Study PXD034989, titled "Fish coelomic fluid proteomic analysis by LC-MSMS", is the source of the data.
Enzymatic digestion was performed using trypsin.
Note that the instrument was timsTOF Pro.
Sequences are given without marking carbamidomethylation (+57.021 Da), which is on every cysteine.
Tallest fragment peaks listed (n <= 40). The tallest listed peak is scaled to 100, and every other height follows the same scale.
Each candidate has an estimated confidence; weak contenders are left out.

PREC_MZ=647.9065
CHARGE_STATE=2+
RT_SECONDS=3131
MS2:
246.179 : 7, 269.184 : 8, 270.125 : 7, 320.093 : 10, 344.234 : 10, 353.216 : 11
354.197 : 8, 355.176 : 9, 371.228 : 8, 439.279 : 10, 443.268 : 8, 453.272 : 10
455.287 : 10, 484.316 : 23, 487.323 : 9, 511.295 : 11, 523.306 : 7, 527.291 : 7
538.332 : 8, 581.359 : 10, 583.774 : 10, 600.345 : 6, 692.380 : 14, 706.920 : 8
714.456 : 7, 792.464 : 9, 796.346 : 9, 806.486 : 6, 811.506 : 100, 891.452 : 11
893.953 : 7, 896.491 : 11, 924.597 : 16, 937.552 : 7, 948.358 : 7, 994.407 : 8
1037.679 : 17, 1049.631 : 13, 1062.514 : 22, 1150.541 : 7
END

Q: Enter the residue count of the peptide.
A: The peptide has 11 residues.

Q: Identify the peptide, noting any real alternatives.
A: KELLPQVQLVK - 0.99

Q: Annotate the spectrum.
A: 811.506 = y7; 484.316 = b4; 1037.679 = y9; 924.597 = y8; 1049.631 = b9; 353.216 = b3-H2O; 453.272 = int. ELLP; 581.359 = b5; 487.323 = y4; 371.228 = b3; 354.197 = b3-NH3; 714.456 = y6; 246.179 = y2